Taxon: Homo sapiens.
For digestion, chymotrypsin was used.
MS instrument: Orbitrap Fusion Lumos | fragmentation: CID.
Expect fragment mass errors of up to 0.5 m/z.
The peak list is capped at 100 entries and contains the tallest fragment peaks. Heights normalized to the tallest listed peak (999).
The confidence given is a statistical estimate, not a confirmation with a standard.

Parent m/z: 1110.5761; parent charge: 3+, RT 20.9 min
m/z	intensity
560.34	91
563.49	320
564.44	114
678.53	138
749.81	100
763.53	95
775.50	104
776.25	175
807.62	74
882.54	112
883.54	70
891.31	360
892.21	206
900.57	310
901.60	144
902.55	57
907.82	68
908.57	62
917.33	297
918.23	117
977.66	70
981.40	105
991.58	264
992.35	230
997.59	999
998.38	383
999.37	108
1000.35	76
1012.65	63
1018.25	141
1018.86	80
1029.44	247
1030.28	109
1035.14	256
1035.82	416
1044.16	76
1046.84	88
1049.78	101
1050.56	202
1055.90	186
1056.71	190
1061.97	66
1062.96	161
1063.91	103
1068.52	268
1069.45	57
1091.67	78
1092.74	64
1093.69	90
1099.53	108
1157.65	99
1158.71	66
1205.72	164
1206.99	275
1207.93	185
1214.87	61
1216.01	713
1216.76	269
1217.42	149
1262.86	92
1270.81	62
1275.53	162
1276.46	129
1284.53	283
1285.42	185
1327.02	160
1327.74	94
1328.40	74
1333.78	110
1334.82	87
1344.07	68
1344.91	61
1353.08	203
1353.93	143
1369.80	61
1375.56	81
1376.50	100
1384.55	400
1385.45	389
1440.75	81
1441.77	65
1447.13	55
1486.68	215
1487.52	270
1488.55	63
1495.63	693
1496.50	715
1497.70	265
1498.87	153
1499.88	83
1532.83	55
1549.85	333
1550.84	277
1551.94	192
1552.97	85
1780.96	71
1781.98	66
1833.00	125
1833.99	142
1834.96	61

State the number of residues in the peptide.
29 residues long.

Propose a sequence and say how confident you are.
KVLPGMHHPIQMKPADSEKNNAVEDRKLF - 0.99

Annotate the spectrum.
* 563.49 = y4
* 564.44 = y4 13C
* 678.53 = y5
* 763.53 = b7
* 775.50 = y13++
* 807.62 = y6
* 891.31 = b16++
* 900.57 = b8
* 901.60 = b8 13C
* 917.33 = y16++ or b25-H2O+++
* 977.66 = y8
* 997.59 = b9
* 1035.14 = y27+++
* 1046.84 = y18++
* 1055.90 = b28+++
* 1091.67 = y9
* 1205.72 = y10
* 1216.01 = y21++
* 1284.53 = y22++
* 1327.02 = b24++
* 1333.78 = y11
* 1334.82 = y11 13C
* 1369.80 = b12
* 1384.55 = b25++
* 1495.63 = y26++
* 1532.83 = y13-NH3
* 1549.85 = y13
* 1550.84 = y13 13C
* 1780.96 = b16
* 1781.98 = b16 13C
* 1833.00 = y16
* 1833.99 = y16 13C

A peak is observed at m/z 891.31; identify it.
The peak at m/z 891.31 is the ion b16++, which here means the first 16 residues (KVLPGMHHPIQMKPAD), charge 2+.

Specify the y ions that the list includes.
y4, y5, y6, y8, y9, y10, y11, y13, y16, y18, y21, y22, y26 and y27.

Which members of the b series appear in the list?
b7, b8, b9, b12, b16, b24, b25 and b28.